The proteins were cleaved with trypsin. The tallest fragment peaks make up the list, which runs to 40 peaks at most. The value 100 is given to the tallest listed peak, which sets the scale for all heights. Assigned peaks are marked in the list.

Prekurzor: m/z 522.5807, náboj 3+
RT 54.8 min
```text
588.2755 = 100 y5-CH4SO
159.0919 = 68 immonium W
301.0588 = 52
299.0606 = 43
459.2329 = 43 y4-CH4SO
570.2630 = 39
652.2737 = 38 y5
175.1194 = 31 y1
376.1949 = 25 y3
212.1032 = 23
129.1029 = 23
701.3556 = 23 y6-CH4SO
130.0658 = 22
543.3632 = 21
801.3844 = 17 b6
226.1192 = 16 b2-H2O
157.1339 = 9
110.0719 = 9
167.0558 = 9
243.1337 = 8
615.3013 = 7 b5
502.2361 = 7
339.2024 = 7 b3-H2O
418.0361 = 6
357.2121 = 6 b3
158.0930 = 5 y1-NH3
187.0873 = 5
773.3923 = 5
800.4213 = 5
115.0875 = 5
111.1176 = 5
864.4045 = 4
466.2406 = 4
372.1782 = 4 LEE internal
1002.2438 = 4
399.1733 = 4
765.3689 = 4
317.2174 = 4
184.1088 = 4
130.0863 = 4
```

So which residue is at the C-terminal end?
R, that is, arginine.

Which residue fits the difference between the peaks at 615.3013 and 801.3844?
Observed difference: 186.0831. Matching residue: tryptophan (W). Residue mass: 186.0793.

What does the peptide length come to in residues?
Residue count: 12.

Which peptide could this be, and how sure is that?
* DKLEEWIEM[Oxidation]SNR | 0.99

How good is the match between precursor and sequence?
The computed m/z is 522.5803; the error is therefore +0.7 ppm.